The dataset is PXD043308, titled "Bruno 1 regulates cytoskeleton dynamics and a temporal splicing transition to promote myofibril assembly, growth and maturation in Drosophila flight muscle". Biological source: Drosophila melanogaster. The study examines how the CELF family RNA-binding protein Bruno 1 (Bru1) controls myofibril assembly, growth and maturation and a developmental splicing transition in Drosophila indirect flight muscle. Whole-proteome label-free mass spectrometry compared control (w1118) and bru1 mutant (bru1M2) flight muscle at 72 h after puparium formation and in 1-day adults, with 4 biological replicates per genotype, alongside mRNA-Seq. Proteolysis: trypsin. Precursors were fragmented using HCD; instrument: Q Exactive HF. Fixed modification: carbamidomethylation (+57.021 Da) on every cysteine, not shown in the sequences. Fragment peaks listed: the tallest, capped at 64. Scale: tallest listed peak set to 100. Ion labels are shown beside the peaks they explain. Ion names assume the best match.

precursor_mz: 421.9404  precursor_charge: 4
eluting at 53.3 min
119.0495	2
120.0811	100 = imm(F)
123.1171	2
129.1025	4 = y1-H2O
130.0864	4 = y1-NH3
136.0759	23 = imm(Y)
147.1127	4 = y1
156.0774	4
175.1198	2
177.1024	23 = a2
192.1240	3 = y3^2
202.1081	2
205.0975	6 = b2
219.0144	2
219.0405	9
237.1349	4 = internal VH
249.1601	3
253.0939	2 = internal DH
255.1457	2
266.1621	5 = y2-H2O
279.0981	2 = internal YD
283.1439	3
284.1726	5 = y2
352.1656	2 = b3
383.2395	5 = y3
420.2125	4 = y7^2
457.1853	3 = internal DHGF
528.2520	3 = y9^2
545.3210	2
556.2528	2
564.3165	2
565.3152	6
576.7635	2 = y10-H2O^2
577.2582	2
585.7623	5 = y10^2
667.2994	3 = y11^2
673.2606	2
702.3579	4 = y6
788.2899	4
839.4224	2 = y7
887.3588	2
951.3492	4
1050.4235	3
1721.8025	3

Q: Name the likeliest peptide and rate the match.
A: FGFYDTDHGFDVHK
Reliability: confident, 99%

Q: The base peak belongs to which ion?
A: Peak m/z 120.0811 -> imm(F): the immonium ion of phenylalanine.